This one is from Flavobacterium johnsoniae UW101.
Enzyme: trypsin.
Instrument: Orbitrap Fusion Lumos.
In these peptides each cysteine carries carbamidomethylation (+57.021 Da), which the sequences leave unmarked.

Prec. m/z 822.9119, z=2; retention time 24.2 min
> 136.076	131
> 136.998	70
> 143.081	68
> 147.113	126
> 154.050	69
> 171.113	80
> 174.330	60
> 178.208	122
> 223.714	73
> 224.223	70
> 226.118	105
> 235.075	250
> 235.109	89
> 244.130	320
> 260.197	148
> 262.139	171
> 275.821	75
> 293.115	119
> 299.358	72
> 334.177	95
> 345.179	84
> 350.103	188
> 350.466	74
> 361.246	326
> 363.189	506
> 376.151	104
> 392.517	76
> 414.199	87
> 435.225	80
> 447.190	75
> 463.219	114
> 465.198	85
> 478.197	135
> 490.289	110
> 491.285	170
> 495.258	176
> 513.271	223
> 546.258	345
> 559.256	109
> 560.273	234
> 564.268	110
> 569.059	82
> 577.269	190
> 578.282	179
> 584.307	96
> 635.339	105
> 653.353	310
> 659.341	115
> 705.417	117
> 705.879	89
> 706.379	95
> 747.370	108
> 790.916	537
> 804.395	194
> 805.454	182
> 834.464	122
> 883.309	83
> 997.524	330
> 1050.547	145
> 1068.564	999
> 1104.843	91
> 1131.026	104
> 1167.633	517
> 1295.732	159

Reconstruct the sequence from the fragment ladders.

Charge 2+ and m/z 822.9119 put the neutral mass of the precursor at 1643.809 Da.

y series, reading in from the C-terminus, initial value water plus a proton (19.018):
y1 147.113: +128.095 = K
y2 262.139: +115.026 = D
y3 363.189: +101.050 = T
y4 491.285: +128.096 = K
y6 705.417: +214.132 = a gap (could be L/I + T, in either order)
y7 834.464: +129.047 = E
y8 997.524: +163.060 = Y
y9 1068.564: +71.040 = A
y10 1167.633: +99.069 = V
y11 1295.732: +128.099 = K
Remainder from the last y ion to MH+: 349.08 = a gap (residues unknown)

Beginning at a proton (1.007), read the b ions from the N-terminus:
b2 235.075: +234.068 = a gap (could be M(+15.99) + S, in either order)
b3 350.103: +115.028 = D
b4 478.197: +128.094 = K
b5 577.269: +99.072 = V

From these steps alone: (234.068 Da)DKVAYE(214.132 Da)KTDK.

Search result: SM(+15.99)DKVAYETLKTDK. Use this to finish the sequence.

234.068 Da is SM(+15.99), whose residues add up to 234.067.
214.132 Da is TL, whose residues add up to 214.132.
The peptide's calculated mass is 1643.808 Da.

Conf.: 99%
Peak annotations: 1068.56 is y9, 790.92 is p-CH4SO^2, 1167.63 is y10, 363.19 is y3, 997.52 is y8, 244.13 is y2-H2O, 235.08 is b2, 513.27 is b5-CH4SO, 577.27 is b5, 350.10 is b3, 262.14 is y2, 491.29 is y4, 1295.73 is y11, 1050.55 is y9-H2O, 478.20 is b4, 136.08 is imm. Y, 147.11 is y1, 834.46 is y7, 293.12 is YE internal, 705.42 is y6, 463.22 is VAYE internal, 559.26 is b5-H2O, 747.37 is b7-CH4SO, 584.31 is b6-CH4SO, 706.38 is y12^2 M+1, 334.18 is VAY internal, 705.88 is y12^2, 235.11 is AY internal, 414.20 is b4-CH4SO, 465.20 is AYET internal, 345.18 is y3-H2O, 171.11 is VA internal